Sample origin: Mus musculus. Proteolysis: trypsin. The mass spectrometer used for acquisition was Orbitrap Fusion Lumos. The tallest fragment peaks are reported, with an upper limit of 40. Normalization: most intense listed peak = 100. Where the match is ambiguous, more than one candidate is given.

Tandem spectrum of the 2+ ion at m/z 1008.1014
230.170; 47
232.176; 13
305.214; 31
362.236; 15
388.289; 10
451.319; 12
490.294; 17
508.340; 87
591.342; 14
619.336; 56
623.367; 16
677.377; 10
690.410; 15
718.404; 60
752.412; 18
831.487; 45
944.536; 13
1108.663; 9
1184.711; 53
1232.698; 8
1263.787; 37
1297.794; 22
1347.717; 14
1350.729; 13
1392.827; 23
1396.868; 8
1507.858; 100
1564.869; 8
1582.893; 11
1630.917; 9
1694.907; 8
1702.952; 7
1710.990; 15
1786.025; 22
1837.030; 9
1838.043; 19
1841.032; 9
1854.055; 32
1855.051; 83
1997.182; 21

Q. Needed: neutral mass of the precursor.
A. The value is 2014.188 Da, the product of (m/z − 1.00728) and 2.

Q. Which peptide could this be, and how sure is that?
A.
- (+304.21)-GQEVIK(+304.21)EDGK(+304.21) | 99%

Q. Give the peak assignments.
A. 451.319 = y1; 508.340 = y2; 623.367 = y3; 752.412 = y4; 1184.711 = y5; 1297.794 = y6; 1396.868 = y7; 362.236 = b1; 490.294 = b2; 619.336 = b3; 718.404 = b4; 831.487 = b5; 1263.787 = b6; 1392.827 = b7; 1507.858 = b8; 1564.869 = b9; 591.342 = a3; 690.410 = a4; 677.377 = int K(+304.21)ED; 305.214 = tag ion

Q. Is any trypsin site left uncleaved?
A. 1 missed, following K6.

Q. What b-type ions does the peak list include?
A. b1, b2, b3, b4, b5, b6, b7, b8 and b9.